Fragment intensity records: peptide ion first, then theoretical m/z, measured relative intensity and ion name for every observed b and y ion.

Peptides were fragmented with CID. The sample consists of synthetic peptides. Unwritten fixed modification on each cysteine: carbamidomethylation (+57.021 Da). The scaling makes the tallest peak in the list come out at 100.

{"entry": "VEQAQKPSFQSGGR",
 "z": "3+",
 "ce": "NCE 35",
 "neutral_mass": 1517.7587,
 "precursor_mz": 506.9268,
 "m_z": [645.831, 581.802, 229.118, 710.352, 376.194, 418.206, 357.177, 546.283, 428.214, 556.273, 572.293, 651.321, 289.162, 835.406, 615.809, 684.367, 326.164, 738.353, 1015.521, 252.630, 672.831, 868.452, 175.119, 369.680, 342.687, 391.214, 232.140, 963.501, 781.420, 188.601, 1091.559, 508.264, 145.085],
 "relInt": [100, 46, 16, 10, 10, 10, 9, 8, 6, 5, 5, 4, 3, 3, 2, 2, 1, 1, 1, 1, 1, 1, 1, 1, 1, 1, 1, 1, 1, 1, 1, 1, 1],
 "label": ["y12 2+", "y11 2+", "b2", "y13 2+", "y4", "y8 2+", "b3", "y10 2+", "b4", "b5", "b10 2+", "y6", "y3", "y8", "b11 2+", "b6", "y6 2+", "y7", "b9", "y5 2+", "b13 2+", "b8", "y1", "y7 2+", "b6 2+", "b7 2+", "y2", "y9", "b7", "y4 2+", "y10", "b9 2+", "y3 2+"]}

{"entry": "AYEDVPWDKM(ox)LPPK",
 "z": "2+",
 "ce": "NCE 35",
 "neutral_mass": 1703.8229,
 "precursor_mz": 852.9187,
 "m_z": [1127.592, 613.834, 1364.619, 341.218, 729.433, 564.299, 578.246, 479.177, 844.460, 735.869, 671.347, 779.866, 1030.539, 1226.660, 976.405, 1341.687, 364.150, 454.302, 601.338, 817.400, 731.340, 675.298, 515.773, 1251.535, 626.271, 244.166, 682.813, 1461.672, 1104.500, 1470.730, 861.378, 1558.725],
 "relInt": [100, 23, 20, 17, 17, 16, 15, 13, 13, 7, 7, 6, 5, 4, 4, 2, 2, 2, 2, 2, 2, 2, 2, 1, 1, 1, 1, 1, 1, 1, 1, 1],
 "label": ["y9", "y10 2+", "b11", "y3", "y6", "y9 2+", "b5", "b4", "y7", "y12 2+", "y11 2+", "b13 2+", "y8", "y10", "b8", "y11", "b3", "y4", "y5", "y13 2+", "b12 2+", "b6", "y8 2+", "b10", "b10 2+", "y2", "b11 2+", "b12", "b9", "y12", "b7", "b13"]}

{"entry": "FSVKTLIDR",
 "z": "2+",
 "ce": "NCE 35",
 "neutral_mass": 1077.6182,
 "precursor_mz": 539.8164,
 "m_z": [617.362, 745.457, 466.282, 516.314, 422.766, 904.514, 844.525, 175.119, 373.232, 403.230, 462.271, 563.319, 235.108, 789.487, 290.146, 676.403, 931.557, 334.176, 452.761, 395.247, 309.184, 338.705, 282.163],
 "relInt": [100, 48, 27, 27, 18, 14, 13, 11, 11, 11, 7, 7, 5, 4, 4, 4, 2, 1, 1, 1, 1, 1, 1],
 "label": ["y5", "y6", "y8 2+", "y4", "y7 2+", "b8", "y7", "y1", "y6 2+", "y3", "b4", "b5", "b2", "b7", "y2", "b6", "y8", "b3", "b8 2+", "b7 2+", "y5 2+", "b6 2+", "b5 2+"]}

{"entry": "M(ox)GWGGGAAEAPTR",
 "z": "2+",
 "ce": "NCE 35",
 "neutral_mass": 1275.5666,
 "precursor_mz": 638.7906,
 "m_z": [886.438, 444.257, 373.219, 391.143, 829.416, 904.362, 573.299, 644.336, 833.325, 772.395, 448.165, 536.762, 715.373, 704.282, 1072.517, 505.186, 1129.538, 565.273, 562.208, 1102.462, 205.064, 276.167, 633.245, 358.190, 1001.415, 415.212],
 "relInt": [100, 44, 38, 36, 25, 21, 21, 18, 18, 14, 11, 11, 8, 8, 7, 6, 4, 4, 3, 2, 2, 1, 1, 1, 1, 1],
 "label": ["y10", "y4", "y3", "b3", "y9", "b10", "y5", "y6", "b9", "y8", "b4", "y11 2+", "y7", "b8", "y11", "b5", "y12", "y12 2+", "b6", "b12", "b2", "y2", "b7", "y7 2+", "b11", "y9 2+"]}

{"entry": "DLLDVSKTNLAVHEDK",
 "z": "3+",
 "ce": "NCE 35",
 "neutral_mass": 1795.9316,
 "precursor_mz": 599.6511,
 "m_z": [784.918, 728.376, 670.862, 768.407, 621.328, 229.118, 698.347, 825.920, 627.310, 528.241, 457.229, 577.812, 556.298, 342.202, 986.515, 262.140, 513.764, 811.431, 550.303, 841.460, 314.158, 1026.521, 703.886, 406.219, 643.330, 391.182, 585.822, 925.474, 1170.636, 349.677, 1099.599, 463.241, 493.761, 872.472, 771.425, 1269.705, 436.740, 635.356, 264.624, 386.216, 1154.616, 1241.648, 196.095, 1340.717],
 "relInt": [100, 78, 20, 13, 11, 11, 8, 8, 8, 8, 5, 4, 3, 3, 3, 3, 2, 2, 2, 2, 2, 2, 1, 1, 1, 1, 1, 1, 1, 1, 1, 1, 1, 1, 1, 1, 1, 1, 1, 1, 1, 1, 1, 1],
 "label": ["y14 2+", "y13 2+", "y12 2+", "b14 2+", "y11 2+", "b2", "y6", "b15 2+", "y5", "y4", "b4", "y10 2+", "b5", "b3", "b9", "y2", "y9 2+", "y7", "b10 2+", "y15 2+", "y5 2+", "y9", "b13 2+", "y7 2+", "b6", "y3", "b11 2+", "y8", "b11", "y6 2+", "b10", "y8 2+", "b9 2+", "b8", "b7", "b12", "b8 2+", "b12 2+", "y4 2+", "b7 2+", "y10", "y11", "y3 2+", "y12"]}

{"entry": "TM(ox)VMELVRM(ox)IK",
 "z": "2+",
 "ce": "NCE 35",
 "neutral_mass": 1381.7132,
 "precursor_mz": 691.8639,
 "m_z": [563.333, 662.402, 562.269, 775.486, 1236.615, 488.751, 518.288, 348.159, 567.822, 1035.569, 1134.637, 721.326, 608.242, 249.090, 976.495, 641.340, 904.528, 820.394, 260.197, 1123.531, 407.232, 479.199, 388.247],
 "relInt": [100, 78, 71, 64, 56, 49, 42, 42, 37, 34, 33, 33, 32, 29, 28, 27, 27, 25, 21, 19, 19, 17, 15],
 "label": ["y4", "y5", "b9 2+", "y6", "b10", "b8 2+", "y8 2+", "b3", "y9 2+", "y8", "y9", "b6", "b5", "b2", "b8", "y10 2+", "y7", "b7", "y2", "b9", "y3", "b4", "y6 2+"]}

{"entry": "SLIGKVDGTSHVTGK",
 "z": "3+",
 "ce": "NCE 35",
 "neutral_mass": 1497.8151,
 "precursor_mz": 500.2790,
 "m_z": [649.857, 593.315, 393.709, 201.123, 713.419, 628.341, 314.207, 314.674, 548.293, 404.250, 305.182, 564.804, 597.828, 598.392, 676.862, 541.309, 786.410, 901.437, 1000.506, 271.158, 204.134, 479.764, 451.222, 648.351, 706.399, 365.198, 371.229, 958.520, 871.488, 770.441, 436.248, 729.389, 357.213, 147.113, 1095.579, 500.757, 153.095, 250.166, 1128.601, 499.324],
 "relInt": [100, 34, 9, 8, 7, 3, 3, 3, 3, 3, 3, 3, 3, 3, 3, 2, 2, 2, 2, 1, 1, 1, 1, 1, 1, 1, 1, 1, 1, 1, 1, 1, 1, 1, 1, 1, 1, 1, 1, 1],
 "label": ["y13 2+", "y12 2+", "y8 2+", "b2", "b7", "y6", "b3", "y6 2+", "b11 2+", "y4", "y3", "y11 2+", "b12 2+", "b6", "b14 2+", "y5", "y8", "y9", "y10", "y5 2+", "y2", "b10 2+", "y9 2+", "b13 2+", "y14 2+", "y7 2+", "b4", "b10", "b9", "b8", "b9 2+", "y7", "b7 2+", "y1", "b11", "y10 2+", "y3 2+", "b5 2+", "y11", "b5"]}

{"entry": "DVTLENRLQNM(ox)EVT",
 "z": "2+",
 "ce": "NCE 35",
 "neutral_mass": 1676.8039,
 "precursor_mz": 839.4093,
 "m_z": [779.880, 730.346, 1069.564, 941.505, 1183.607, 609.255, 737.313, 1330.642, 828.421, 665.825, 732.362, 1120.542, 681.838, 558.277, 1459.685, 495.212, 1249.584, 1006.499, 850.398, 592.307, 348.177, 429.234, 316.150, 1362.668, 625.296, 535.285, 1463.716, 1558.753, 471.256],
 "relInt": [100, 52, 20, 11, 5, 5, 4, 4, 4, 3, 2, 2, 1, 1, 1, 1, 1, 1, 1, 1, 1, 1, 1, 1, 1, 1, 1, 1, 1],
 "label": ["b13 2+", "b12 2+", "b9", "b8", "b10", "y5", "y6", "b11", "b7", "b11 2+", "y12 2+", "y9", "y11 2+", "b5", "b12", "y4", "y10", "y8", "y7", "b10 2+", "y3", "b4", "b3", "y11", "y10 2+", "b9 2+", "y12", "b13", "b8 2+"]}

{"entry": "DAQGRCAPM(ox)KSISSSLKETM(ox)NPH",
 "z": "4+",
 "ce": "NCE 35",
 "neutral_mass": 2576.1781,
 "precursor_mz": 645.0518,
 "m_z": [759.320, 723.848, 775.693, 744.298, 606.962, 787.896, 808.044, 755.026, 853.403, 615.255, 680.332, 623.790, 609.771, 797.712, 253.130, 821.391, 917.451, 796.861, 737.678, 611.970, 566.255, 709.829, 654.984, 580.274, 872.393, 436.700, 1003.408, 688.283, 688.666, 909.940, 753.345, 528.253, 514.208, 666.313, 574.611, 493.242, 525.600, 861.413, 428.690, 380.164, 502.208, 502.566, 416.196, 367.172, 372.151, 372.653, 856.373, 531.577, 315.130, 536.758, 1131.503, 358.175, 1072.509, 444.545, 985.477, 1025.474, 945.458, 344.645, 187.071, 329.164, 981.972, 1246.573, 264.630, 1159.541, 387.185, 308.131, 1103.524, 1218.535, 1032.496, 1331.620, 291.469, 184.090, 1211.562, 1505.683, 1446.689, 1574.784, 1231.583],
 "relInt": [100, 69, 57, 57, 51, 43, 42, 41, 39, 37, 32, 32, 31, 29, 22, 21, 20, 18, 18, 17, 17, 16, 16, 15, 15, 15, 15, 15, 15, 14, 11, 11, 11, 9, 8, 7, 7, 6, 6, 6, 6, 6, 5, 5, 5, 5, 4, 4, 3, 3, 3, 2, 2, 2, 2, 2, 2, 2, 2, 2, 1, 1, 1, 1, 1, 1, 1, 1, 1, 1, 1, 1, 1, 1, 1, 1, 1],
 "label": ["b7", "y13 2+", "b21 3+", "y6", "y16 3+", "y14 2+", "b22 3+", "y20 3+", "b16 2+", "y5", "y12 2+", "y11 2+", "b11 2+", "y21 3+", "y2", "y22 3+", "b17 2+", "b15 2+", "b20 3+", "b17 3+", "b10 2+", "b13 2+", "b18 3+", "y10 2+", "y7", "y7 2+", "b9", "b6", "b19 3+", "y16 2+", "b14 2+", "b5", "y4", "b12 2+", "y15 3+", "y8 2+", "y14 3+", "y15 2+", "b8 2+", "b7 2+", "b9 2+", "b14 3+", "y11 3+", "y3", "b4", "y6 2+", "b8", "b15 3+", "b3", "y9 2+", "b10", "y9 3+", "y9", "b12 3+", "y8", "y18 2+", "y17 2+", "b6 2+", "b2", "y8 3+", "b18 2+", "y11", "b5 2+", "y10", "y10 3+", "y5 2+", "y19 2+", "b11", "b19 2+", "b12", "y7 3+", "y3 2+", "b22 2+", "b14", "y13", "y14", "y22 2+"]}

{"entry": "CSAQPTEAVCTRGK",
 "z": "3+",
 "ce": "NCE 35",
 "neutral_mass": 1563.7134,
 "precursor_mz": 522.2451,
 "m_z": [559.785, 659.333, 702.849, 511.258, 623.814, 621.314, 319.107, 447.166, 248.070, 720.382, 461.283, 396.213, 645.266, 460.735, 774.309, 845.346, 791.419, 311.160, 360.235, 360.695, 544.218, 231.145, 920.462, 204.134, 1118.562, 944.414, 1104.445, 1021.510],
 "relInt": [100, 86, 27, 18, 12, 12, 9, 8, 7, 6, 6, 5, 5, 4, 3, 2, 2, 2, 2, 2, 2, 1, 1, 1, 1, 1, 1, 1],
 "label": ["y10 2+", "y12 2+", "y13 2+", "y9 2+", "y11 2+", "y5", "b3", "b4", "b2", "y6", "y4", "y7 2+", "b6", "y8 2+", "b7", "b8", "y7", "y5 2+", "y3", "y6 2+", "b5", "y4 2+", "y8", "y2", "y10", "b9", "b10", "y9"]}